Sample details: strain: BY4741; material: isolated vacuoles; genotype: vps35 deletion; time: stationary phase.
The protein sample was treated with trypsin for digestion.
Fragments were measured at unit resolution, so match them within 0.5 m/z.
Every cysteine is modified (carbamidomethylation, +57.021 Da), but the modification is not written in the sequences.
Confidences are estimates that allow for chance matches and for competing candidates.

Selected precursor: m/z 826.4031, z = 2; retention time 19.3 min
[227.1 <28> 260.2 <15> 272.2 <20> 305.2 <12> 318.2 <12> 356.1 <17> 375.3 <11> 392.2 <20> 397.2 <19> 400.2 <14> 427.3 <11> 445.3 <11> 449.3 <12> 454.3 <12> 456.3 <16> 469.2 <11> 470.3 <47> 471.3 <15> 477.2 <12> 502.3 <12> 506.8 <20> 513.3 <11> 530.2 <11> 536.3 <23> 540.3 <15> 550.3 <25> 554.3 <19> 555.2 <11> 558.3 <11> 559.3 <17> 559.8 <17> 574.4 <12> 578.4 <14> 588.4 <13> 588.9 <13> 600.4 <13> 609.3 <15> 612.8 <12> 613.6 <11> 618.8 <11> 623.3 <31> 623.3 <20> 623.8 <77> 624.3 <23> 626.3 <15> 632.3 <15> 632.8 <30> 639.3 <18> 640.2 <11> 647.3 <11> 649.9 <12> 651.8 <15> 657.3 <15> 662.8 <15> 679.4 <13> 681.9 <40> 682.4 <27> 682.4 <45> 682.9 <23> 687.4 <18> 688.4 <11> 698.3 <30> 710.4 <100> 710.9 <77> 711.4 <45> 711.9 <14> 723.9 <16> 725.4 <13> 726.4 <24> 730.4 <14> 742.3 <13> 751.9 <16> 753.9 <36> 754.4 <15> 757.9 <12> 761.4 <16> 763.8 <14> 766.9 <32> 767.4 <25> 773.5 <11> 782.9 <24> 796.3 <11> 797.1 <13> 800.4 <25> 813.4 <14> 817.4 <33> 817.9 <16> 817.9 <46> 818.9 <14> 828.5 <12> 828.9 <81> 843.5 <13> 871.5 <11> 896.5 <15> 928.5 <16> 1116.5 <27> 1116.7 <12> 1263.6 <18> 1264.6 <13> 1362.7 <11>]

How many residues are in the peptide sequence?
15 residues in total.

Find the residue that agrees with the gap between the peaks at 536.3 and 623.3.
The residue matching the gap of 87.0 is serine (S), residue mass 87.0.

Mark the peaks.
536.3 y5; 623.3 y6; 470.3 b4; 682.4 b6; 813.4 b7; 928.5 b8; 1116.5 b10; 1263.6 b11; 1362.7 b12; 681.9 b12(2+); 710.4 b13(2+); 766.9 b14(2+); 272.2 y3-H2O; 550.3 b5-NH3; 796.3 b7-NH3; 817.4 p-H2O(2+); 471.3 b4+i; 1264.6 b11+i

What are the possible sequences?
LRAEPDMDTSFVGLT
Confidence: confident, 99%
Runners-up: n/a

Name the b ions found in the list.
b4, b6, b7, b8, b10, b11, b12, b13 and b14.

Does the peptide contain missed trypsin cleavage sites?
The chain stayed uncut after R2, which makes 1.

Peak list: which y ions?
y5 and y6.